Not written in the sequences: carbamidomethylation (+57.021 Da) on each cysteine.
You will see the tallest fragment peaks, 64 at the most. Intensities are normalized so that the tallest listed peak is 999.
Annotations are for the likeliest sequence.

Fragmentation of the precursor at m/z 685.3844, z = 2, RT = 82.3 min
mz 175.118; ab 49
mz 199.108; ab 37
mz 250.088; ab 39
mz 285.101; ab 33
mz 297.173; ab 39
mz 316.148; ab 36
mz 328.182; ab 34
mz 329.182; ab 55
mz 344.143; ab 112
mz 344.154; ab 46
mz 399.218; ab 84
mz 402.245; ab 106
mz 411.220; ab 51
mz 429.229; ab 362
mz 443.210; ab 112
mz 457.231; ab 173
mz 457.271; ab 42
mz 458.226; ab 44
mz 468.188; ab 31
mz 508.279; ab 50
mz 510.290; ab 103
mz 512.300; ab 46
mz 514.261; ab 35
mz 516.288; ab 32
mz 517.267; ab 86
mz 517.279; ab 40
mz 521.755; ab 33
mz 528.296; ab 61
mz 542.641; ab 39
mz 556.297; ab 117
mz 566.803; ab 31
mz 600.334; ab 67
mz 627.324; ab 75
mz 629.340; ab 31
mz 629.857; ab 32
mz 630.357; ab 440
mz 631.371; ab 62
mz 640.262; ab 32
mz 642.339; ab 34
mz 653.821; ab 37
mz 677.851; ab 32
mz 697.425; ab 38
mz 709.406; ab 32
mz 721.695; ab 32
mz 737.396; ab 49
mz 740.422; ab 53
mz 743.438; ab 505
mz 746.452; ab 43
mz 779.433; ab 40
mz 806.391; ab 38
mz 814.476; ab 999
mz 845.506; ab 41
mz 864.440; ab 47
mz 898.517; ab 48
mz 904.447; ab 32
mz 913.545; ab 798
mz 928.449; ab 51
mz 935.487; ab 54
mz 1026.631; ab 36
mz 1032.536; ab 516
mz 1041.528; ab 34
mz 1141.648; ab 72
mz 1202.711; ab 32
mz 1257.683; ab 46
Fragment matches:
175.118,y(1)
402.245,y(3)
517.267,y(4)
630.357,y(5)
743.438,y(6)
814.476,y(7)
913.545,y(8)
457.271,y(8)^2
1026.631,y(9)
1141.648,y(10)
344.143,b(3)
457.231,b(4)
556.297,b(5)
627.324,b(6)
740.422,b(7)
316.148,a(3)
443.210,int DN[+0.9840]LV
Top hit: LDN[+0.9840]LVAILDINR
Probability: 0.99
Not ruled out: none
Modified residues: deamidation on N3; Elemental formula: C60H104N16O20; Backbone bonds with an ion: 9 of 11; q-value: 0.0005; Source protein: Transketolase (TKT, P29401); Protein's organism: Homo sapiens; Stretches of unproven order: L1-D2, I10-N11

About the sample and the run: Material from Homo sapiens was analysed. The sample: material: esophagogastric junction tissue. Digested with trypsin. The instrument used was autoflex.